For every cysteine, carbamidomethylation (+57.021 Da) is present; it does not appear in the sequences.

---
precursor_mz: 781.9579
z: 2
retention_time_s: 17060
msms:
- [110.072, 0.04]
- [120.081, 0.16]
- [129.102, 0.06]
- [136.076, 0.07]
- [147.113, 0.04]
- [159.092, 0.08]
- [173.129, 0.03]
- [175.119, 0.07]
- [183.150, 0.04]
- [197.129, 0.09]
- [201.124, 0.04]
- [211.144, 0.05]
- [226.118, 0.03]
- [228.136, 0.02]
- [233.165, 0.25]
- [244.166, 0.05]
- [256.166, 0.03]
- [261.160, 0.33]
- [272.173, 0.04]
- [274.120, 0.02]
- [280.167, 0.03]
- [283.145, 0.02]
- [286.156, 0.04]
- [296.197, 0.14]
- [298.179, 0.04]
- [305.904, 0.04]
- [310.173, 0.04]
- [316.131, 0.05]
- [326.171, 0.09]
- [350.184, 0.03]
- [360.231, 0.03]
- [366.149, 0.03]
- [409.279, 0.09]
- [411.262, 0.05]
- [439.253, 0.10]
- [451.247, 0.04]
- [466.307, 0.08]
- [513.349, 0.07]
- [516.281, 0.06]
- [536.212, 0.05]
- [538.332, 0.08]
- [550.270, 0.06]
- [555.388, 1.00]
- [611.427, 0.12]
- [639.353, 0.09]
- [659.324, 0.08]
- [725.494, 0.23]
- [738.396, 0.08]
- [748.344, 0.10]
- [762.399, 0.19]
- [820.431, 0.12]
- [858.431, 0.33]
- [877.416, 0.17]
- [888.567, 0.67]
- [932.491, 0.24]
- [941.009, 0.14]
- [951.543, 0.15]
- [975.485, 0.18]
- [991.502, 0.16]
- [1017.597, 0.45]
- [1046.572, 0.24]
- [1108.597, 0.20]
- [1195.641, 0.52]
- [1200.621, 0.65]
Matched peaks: 147.113: y1 +K; 555.388: y5; 725.494: y7 +GI; 888.567: y8 +Y; 1017.597: y9 +E; 261.160: b2 +LF; 360.231: b3 +V; 129.102: y1-18; 877.416: b7-18; 233.165: a2; 296.197: int PVV; 409.279: int IPVV; 536.212: int WEYG; 120.081: imm F; 136.076: imm Y; 159.092: imm W
Likeliest peptide: LFVWEYGIPVVIK - almost certain, 99%
Formula: C80H119N15O17
Precursor error: +6.7 ppm
Protein match: Pre-mRNA-processing factor 17 (BN1205_080930, B9QEQ3)
Species: Toxoplasma gondii
Order not fixed by the main ion series: L1-F2, G7-I8, P9-I12

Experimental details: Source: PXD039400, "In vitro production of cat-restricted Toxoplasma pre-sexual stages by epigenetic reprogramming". Species listed for the study: Homo sapiens and Toxoplasma gondii RH. The study tests whether the transcription factors AP2XII-1 and AP2XI-2 repress merozoite genes in Toxoplasma tachyzoites. Human fibroblasts were infected with an RH strain in which both factors carry auxin-inducible degrons. The cells were treated with indole-3-acetic acid for 24, 32 or 48 h or mock-treated, and whole-proteome changes were measured in three biological replicates per condition. Conditions of this sample: strain: RH AP2XII-1 mAID / AP2XI-2 mAID; material: infected human foreskin fibroblast cells; genotype: AP2XII-1 and AP2XI-2 conditional double knockdown (auxin-inducible degron); treatment: indole-3-acetic acid (AP2 depletion); time: 48 h; medium: DMEM with 10% fetal bovine serum. Digestion protease: trypsin. Recorded on Q Exactive HF.